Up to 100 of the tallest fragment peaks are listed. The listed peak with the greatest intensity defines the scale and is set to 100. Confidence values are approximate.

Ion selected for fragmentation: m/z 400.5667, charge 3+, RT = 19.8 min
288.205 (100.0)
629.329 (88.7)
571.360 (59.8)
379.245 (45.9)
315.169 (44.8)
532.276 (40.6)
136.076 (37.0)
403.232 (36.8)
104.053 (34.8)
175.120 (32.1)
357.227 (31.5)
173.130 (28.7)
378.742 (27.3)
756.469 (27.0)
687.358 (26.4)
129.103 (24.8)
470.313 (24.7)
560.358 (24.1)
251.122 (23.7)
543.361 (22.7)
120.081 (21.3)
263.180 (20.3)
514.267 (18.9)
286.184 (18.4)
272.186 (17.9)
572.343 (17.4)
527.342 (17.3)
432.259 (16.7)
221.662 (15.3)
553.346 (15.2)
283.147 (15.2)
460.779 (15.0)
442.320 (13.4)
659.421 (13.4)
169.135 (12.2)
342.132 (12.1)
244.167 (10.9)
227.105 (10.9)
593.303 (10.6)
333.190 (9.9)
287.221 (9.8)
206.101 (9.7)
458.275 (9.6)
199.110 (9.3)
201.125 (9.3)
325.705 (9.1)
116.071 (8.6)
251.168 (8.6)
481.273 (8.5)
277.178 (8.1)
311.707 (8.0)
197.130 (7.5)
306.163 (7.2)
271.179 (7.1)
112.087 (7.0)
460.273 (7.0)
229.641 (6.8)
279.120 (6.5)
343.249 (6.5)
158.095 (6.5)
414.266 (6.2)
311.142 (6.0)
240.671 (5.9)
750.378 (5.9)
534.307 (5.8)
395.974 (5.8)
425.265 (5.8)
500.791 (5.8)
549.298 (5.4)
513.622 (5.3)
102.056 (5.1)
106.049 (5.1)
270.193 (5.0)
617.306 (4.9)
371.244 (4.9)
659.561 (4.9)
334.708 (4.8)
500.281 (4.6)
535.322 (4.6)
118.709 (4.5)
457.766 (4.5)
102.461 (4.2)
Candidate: SLRITPEDLR [0.99]
Mods: none
Molecular formula: C51H90N16O17
Calculated mass: 1198.6670 Da
Explained intensity: 51%
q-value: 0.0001
Source protein: UPF0229 protein ABC1477 (DEACI_1901, A0A8S0XWT2)
Residues: 261-270
Protein's organism: Acididesulfobacillus acetoxydans
Observed mass: 1198.678 Da
Order taken from the database: S1-L2
Peak labels:
102.06	Imm-E
112.09	Imm-R-17
158.10	y1-17
173.13	a2
175.12	y1
199.11	internal TP
201.13	b2
227.11	internal PE
270.19	y2-18
271.18	y2-17
277.18	b5-18^2
286.18	b5^2
288.21	y2
306.16	y5-18^2
315.17	y5^2
325.71	b6-18^2
334.71	b6^2
342.13	internal PED
357.23	b3
371.24	internal RIT
403.23	y3
442.32	a4
470.31	b4
500.28	y8^2
514.27	y4-18
532.28	y4
543.36	a5
553.35	b5-18
571.36	b5
629.33	y5
Likely also present: MFYPVKVGTR [z=3] - b2 279.12, y3 333.19, y4 432.26, y5 560.36, y6 659.42

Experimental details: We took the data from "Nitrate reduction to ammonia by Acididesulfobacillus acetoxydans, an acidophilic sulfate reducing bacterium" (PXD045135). Species: Acididesulfobacillus acetoxydans. Conditions of this sample: strain: DSM 29876; material: cells; medium: anoxic basal medium with glycerol and yeast extract; time: mid-exponential phase; treatment: sulfate as electron acceptor (20 mM sulfate). Digest: trypsin. Instrument and fragmentation method: Orbitrap Exploris 480, HCD.